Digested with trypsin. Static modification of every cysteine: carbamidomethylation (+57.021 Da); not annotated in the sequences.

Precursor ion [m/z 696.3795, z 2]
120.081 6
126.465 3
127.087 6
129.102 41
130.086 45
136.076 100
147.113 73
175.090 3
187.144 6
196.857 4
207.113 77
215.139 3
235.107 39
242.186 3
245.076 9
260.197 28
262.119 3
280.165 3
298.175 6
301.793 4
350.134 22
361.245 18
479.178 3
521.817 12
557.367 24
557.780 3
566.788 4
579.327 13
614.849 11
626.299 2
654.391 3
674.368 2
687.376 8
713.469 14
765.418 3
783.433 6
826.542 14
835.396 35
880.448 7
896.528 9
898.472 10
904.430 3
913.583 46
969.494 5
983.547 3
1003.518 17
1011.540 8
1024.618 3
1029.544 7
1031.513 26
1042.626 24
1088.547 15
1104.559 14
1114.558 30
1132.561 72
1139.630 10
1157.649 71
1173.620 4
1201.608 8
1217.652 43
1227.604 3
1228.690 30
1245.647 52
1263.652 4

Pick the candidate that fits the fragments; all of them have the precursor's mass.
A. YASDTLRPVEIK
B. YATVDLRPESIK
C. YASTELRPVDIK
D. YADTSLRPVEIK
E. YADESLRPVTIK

E; YADESLRPVTIK.

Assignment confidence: 99%
Annotation: 136.076: immonium Y, 207.113: a2, 147.113: y1, 1132.561: b10, 1157.649: y10, 1245.647: b11, 913.583: y8, 130.086: y1-17, 1217.652: a11, 129.102: y1-18, 235.107: b2, 835.396: b7, 1228.690: y11, 1114.558: b10-18, 260.197: y2, 1031.513: b9, 557.367: y5, 1042.626: y9, 350.134: b3, 361.245: y3, 1003.518: a9, 713.469: y6, 579.327: y10^2, 521.817: y9^2, 614.849: y11^2, 245.076: int DE, 687.376: precursor-18^2, 298.175: int PVT, 187.144: int TI-28, 566.788: b10^2, 1024.618: y9-18, 280.165: int PVT-18, 479.178: b4, 557.780: b10-18^2, 242.186: y2-18, 215.139: int TI